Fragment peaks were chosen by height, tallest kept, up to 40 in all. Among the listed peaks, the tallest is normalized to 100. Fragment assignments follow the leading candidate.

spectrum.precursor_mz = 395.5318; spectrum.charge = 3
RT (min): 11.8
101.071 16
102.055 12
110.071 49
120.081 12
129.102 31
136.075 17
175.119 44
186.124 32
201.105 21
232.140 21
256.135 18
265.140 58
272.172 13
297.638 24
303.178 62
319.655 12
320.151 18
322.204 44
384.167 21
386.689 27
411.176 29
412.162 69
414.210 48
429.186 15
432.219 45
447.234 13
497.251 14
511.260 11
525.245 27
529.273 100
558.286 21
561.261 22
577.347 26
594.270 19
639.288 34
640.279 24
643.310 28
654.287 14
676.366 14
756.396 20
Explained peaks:
  175.119 y1
  303.178 y2
  432.219 y3
  529.273 y4
  265.140 y4^2+
  643.310 y5
  756.396 y6
  447.234 y7^2+
  429.186 b3
  414.210 y3-H2O
  511.260 y4-H2O
  256.135 y4-H2O^2+
  411.176 b3-H2O
  412.162 b3-NH3
  525.245 b4-NH3
  639.288 b5-NH3
  319.655 b5-H2O^2+
  320.151 b5-NH3^2+
  101.071 a1
  102.055 imm E
  110.071 imm H
  136.075 imm Y
Leading candidate: QYHLNPEQR (confident)
Elemental formula: C51H77N17O16
Monoisotopic mass: 1183.5734 Da
Intensity explained: 65%
Bond coverage: 7 of 8
Protein: FAD dependent oxidoreductase (Amuc_0116, B2ULR7)
Taxon: Akkermansia muciniphila
Precursor neutral mass: 1183.574 Da
Residues whose order the peaks leave open: Q1-Y2

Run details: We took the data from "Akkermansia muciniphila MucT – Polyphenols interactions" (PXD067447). This sample is of Akkermansia muciniphila ATCC BAA-835 origin. Experimental condition: strain: MucT (ATCC BAA-835); material: cells; medium: basal medium; treatment: vehicle control; time: 12 h. Digestion protease: trypsin. These are HCD spectra acquired on Orbitrap Exploris 480.